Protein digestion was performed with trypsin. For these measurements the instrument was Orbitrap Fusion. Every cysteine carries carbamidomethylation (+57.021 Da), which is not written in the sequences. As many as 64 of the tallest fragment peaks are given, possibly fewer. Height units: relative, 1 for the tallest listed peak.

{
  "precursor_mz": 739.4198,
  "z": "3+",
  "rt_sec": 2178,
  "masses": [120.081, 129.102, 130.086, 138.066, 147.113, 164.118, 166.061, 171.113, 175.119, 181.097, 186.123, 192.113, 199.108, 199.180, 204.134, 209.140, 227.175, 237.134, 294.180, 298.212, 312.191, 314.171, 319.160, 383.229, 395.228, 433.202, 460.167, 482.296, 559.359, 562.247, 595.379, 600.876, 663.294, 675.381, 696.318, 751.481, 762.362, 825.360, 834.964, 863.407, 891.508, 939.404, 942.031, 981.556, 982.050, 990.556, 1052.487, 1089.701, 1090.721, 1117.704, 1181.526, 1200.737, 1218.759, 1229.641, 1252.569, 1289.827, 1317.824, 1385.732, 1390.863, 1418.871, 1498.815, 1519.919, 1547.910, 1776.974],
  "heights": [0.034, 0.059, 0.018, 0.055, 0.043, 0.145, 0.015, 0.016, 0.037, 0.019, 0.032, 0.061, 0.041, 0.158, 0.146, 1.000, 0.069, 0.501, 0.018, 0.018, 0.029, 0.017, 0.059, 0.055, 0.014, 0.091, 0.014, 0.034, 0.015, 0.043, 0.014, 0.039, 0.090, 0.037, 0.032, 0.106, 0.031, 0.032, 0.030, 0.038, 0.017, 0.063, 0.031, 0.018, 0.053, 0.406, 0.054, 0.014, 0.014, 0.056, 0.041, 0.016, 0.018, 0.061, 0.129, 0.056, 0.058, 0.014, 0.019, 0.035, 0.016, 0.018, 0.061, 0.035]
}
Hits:
1. HVPTLAVLRPGIVTVTENDGK [99%]
Mods: none; Elemental formula: C98H166N28O30; Precursor error: +2.3 ppm; Matched intensity: 66%; Backbone bonds with an ion: 15 of 20; Order not shown by the fragments: H1-V2, A6-V7, P10-V13
Ion assignments: 129.102 y1-H2O, 130.086 y1-NH3, 147.113 y1, 171.113 internal AV, 181.097 internal PT-H2O, 186.123 y2-H2O, 199.108 internal PT, 204.134 y2, 209.140 a2, 237.134 b2, 294.180 internal PTL-H2O, 312.191 internal PTL, 319.160 y3, 383.229 internal PTLA, 433.202 y4, 460.167 internal TEND, 482.296 internal PTLAV, 562.247 y5, 595.379 internal PTLAVL, 663.294 y6, 762.362 y7, 834.964 y16^2, 863.407 y8, 891.508 y17^2, 942.031 y18^2, 981.556 y19-H2O^2, 982.050 y19-NH3^2, 990.556 y19^2, 1229.641 y12, 1385.732 y13, 1498.815 y14